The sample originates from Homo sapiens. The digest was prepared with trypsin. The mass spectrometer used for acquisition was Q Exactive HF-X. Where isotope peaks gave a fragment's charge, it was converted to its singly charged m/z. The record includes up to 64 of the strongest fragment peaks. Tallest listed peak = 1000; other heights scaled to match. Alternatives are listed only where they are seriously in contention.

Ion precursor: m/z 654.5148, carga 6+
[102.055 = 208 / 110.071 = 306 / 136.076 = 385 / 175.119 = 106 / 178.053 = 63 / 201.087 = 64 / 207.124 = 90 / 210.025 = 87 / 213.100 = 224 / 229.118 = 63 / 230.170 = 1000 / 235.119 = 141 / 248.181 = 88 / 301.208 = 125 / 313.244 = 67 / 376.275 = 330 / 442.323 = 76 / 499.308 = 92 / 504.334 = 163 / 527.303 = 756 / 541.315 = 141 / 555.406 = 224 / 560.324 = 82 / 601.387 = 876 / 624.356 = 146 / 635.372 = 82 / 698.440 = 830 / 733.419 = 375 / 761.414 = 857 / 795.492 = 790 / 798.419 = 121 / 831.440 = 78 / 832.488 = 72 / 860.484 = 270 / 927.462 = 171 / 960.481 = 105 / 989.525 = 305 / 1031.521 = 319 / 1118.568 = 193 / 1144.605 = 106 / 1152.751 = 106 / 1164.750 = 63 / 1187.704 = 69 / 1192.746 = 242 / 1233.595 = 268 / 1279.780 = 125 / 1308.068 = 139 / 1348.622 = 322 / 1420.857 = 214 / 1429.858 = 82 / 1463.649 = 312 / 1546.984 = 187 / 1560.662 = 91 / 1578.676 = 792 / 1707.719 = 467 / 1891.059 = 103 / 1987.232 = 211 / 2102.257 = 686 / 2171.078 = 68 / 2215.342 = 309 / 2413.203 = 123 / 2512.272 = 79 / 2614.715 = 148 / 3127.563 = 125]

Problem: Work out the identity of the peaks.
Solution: 102.055: imm(E), 110.071: imm(H), 136.076: imm(Y), 207.124: int. PH-CO, 229.118: int. VE, 230.170: cleaved tag, 235.119: int. PH, 301.208: b1, 376.275: y1, 499.308: a3, 504.334: y2, 527.303: b3, 560.324: int. DSK[+229.1629], 601.387: y3, 624.356: b4, 635.372: int. NYK[+229.1629], 698.440: y4, 733.419: a5, 761.414: b5, 795.492: y5, 832.488: a6, 860.484: b6, 989.525: b7, 1118.568: b8, 1152.751: y6, 1233.595: b9, 1348.622: b10, 1429.858: y8, 1463.649: b11, 1560.662: b12-H2O, 1578.676: b12, 1707.719: b13, 1987.232: y11, 2102.257: y12, 2215.342: y13, 3127.563: b21

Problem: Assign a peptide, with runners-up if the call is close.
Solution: [+229.1629]-APEPHVEEDDDDELDSK[+229.1629]LNYK[+229.1629]PPPQK[+229.1629]
Reliability: 99%